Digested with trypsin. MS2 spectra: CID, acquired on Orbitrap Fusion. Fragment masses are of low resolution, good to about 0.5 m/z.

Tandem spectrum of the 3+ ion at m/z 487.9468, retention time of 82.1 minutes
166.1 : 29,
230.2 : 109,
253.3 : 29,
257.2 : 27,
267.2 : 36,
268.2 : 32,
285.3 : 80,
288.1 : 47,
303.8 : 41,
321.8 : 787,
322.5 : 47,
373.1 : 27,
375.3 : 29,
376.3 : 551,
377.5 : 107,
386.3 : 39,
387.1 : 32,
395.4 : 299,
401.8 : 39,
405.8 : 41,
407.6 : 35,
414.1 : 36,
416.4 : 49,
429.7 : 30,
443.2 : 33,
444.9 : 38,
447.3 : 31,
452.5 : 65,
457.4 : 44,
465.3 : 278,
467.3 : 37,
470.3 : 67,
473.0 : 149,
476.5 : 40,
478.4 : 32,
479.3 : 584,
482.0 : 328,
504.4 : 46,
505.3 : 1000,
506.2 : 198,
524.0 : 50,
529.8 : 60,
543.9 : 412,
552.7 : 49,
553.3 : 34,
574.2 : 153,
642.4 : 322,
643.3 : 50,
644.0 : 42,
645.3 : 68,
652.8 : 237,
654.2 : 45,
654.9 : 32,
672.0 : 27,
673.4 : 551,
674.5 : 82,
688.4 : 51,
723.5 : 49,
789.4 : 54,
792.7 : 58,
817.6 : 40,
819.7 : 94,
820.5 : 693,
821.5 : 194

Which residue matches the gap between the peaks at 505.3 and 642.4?
The two peaks differ by 137.1; this matches histidine (H), residue mass 137.1.

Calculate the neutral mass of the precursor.
Result 1460.819 Da; calc: (m/z − 1.00728) × 3.

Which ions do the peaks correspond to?
y1 +K[+229.1629] at 376.3, y2 +E at 505.3, y3 +H at 642.4, y3^2+ at 321.8, y4 +F at 789.4, y4^2+ at 395.4, y5^2+ +V at 444.9, y6^2+ +G at 473.0, y7^2+ +T at 524.0, b1 +[+229.1629]-W at 416.4, b3 +TG at 574.2, b4 +V at 673.4, b5 +F at 820.5, b6^2+ +H at 479.3, b7^2+ +E at 543.9, precursor-H2O^3+ at 482.0, y2 13C at 506.2, y3 13C at 643.3, b4 13C at 674.5, b5 13C at 821.5

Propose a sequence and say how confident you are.
1. [+229.1629]-WTGVFHEK[+229.1629] 99%

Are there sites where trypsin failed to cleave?
None.

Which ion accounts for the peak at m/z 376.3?
The peak at m/z 376.3 belongs to y1, i.e. the last residue (K), charge 1+.